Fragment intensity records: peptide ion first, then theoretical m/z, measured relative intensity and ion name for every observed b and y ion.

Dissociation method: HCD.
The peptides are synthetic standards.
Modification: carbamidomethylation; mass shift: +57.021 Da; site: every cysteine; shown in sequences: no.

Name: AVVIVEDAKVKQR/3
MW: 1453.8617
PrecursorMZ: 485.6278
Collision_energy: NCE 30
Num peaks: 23
171.11 45 b2
175.12 5 y1
265.67 1 y4++
270.18 17 b3
303.18 3 y2
329.72 1 y5++
365.24 9 y6++
383.27 2 b4
422.75 9 y7++
431.27 7 y3
482.33 1 b5
487.27 24 y8++
530.34 9 y4
536.81 100 y9++
593.35 73 y10++
642.89 84 y11++
658.44 4 y5
692.42 2 y12++
729.47 5 y6
844.50 6 y7
973.54 8 y8
1072.61 7 y9
1185.69 1 y10

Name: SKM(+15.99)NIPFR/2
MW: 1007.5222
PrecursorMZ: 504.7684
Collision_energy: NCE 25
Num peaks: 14
175.12 9 y1
216.13 62 b2
322.19 3 y2
363.17 8 b3
397.20 6 y6++
419.24 100 y3
461.25 20 y7++
477.21 5 b4
532.32 12 y4
590.30 33 b5
646.37 43 y5
687.35 1 b6
793.40 94 y6
834.42 4 b7

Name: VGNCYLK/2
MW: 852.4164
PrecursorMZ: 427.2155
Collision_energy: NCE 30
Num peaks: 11
136.07 7 Imm-Y
147.11 21 y1
157.10 21 b2
260.20 18 y2
271.14 2 b3
349.17 1 y5++
423.26 19 y3
431.17 1 b4
583.29 29 y4
697.33 19 y5
754.36 100 y6

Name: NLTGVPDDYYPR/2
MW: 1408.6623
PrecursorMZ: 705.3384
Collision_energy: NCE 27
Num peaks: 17
175.12 1 y1
228.13 19 b2
272.17 3 y2
329.18 6 b3
386.20 8 b4
435.24 1 y3
463.21 12 y7++
485.27 10 b5
512.74 1 y8++
591.77 1 y10++
598.30 7 y4
713.33 6 y5
828.35 2 y6
925.41 100 y7
1024.47 5 y8
1081.49 22 y9
1182.54 30 y10

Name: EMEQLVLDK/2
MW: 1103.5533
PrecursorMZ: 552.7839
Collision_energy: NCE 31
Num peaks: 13
147.11 29 y1
261.09 15 b2
262.14 66 y2
375.22 100 y3
390.13 1 b3
474.29 63 y4
488.26 1 y8++
518.19 1 b4
587.38 59 y5
631.28 1 b5
715.43 32 y6
844.48 60 y7
975.52 6 y8

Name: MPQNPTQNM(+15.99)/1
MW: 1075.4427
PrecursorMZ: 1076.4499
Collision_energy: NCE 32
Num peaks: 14
166.05 2 y1
229.10 4 b2
280.10 14 y2
357.16 9 b3
408.15 13 y3
471.20 46 b4
509.20 9 y4
568.25 6 b5
606.26 100 y5
669.30 13 b6
720.30 12 y6
797.36 15 b7
911.40 8 b8
945.41 9 y8

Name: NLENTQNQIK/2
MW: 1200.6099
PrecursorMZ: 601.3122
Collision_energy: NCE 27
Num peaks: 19
147.11 15 y1
228.13 58 b2
260.20 8 y2
357.18 23 b3
366.21 1 y6++
388.26 4 y3
423.23 1 y7++
471.22 3 b4
487.75 2 y8++
502.30 12 y4
544.29 6 y9++
572.27 3 b5
630.36 12 y5
700.33 2 b6
731.40 21 y6
845.45 61 y7
942.43 2 b8
974.49 100 y8
1055.51 1 b9

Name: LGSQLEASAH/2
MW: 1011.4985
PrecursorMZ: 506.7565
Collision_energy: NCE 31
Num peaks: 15
156.08 68 y1
171.11 42 b2
227.11 18 y2
258.14 10 b3
314.15 26 y3
378.19 3 y7++
385.18 41 y4
386.20 14 b4
421.70 5 y8++
499.29 4 b5
514.23 64 y5
627.31 100 y6
755.37 11 y7
842.40 17 y8
899.42 53 y9

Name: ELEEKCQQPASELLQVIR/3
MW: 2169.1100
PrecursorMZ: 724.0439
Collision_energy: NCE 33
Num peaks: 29
175.12 19 y1
243.13 15 b2
288.20 9 y2
372.18 6 b3
387.27 15 y3
459.21 2 b7++
501.22 3 b4
515.33 37 y4
523.23 4 b8++
563.33 13 y10++
571.76 1 b9++
607.28 2 b10++
628.41 54 y5
629.31 2 b5
741.50 39 y6
771.86 1 b13++
789.34 4 b6
835.46 5 y14++
870.54 28 y7
899.98 2 y15++
917.40 9 b7
957.57 91 y8
964.50 5 y16++
1028.61 27 y9
1045.46 14 b8
1125.66 100 y10
1213.55 1 b10
1253.72 4 y11
1381.78 2 y12

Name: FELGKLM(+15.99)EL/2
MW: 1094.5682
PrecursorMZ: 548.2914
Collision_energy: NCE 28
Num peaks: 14
132.10 5 y1
277.12 75 b2
390.20 3 b3
408.18 4 y3
410.24 5 y7++
418.22 1 b7++
482.74 3 b8++
521.26 4 y4
649.36 5 y5
706.38 43 y6
819.46 100 y7
835.44 5 b7
948.51 15 y8
964.48 6 b8

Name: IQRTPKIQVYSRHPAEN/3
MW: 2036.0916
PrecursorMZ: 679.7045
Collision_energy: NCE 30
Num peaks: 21
133.06 21 y1
242.15 9 b2
333.14 7 y3
362.73 12 b6++
419.27 21 b7++
430.19 43 y4
483.30 19 b8++
499.30 14 b4
532.83 34 b9++
600.79 11 y10++
614.36 16 b10++
657.33 18 y11++
724.45 30 b6
735.93 28 b12++
804.46 100 b13++
810.39 35 y7
888.51 11 b15++
953.03 10 b16++
973.45 41 y8
1072.52 31 y9
1200.58 13 y10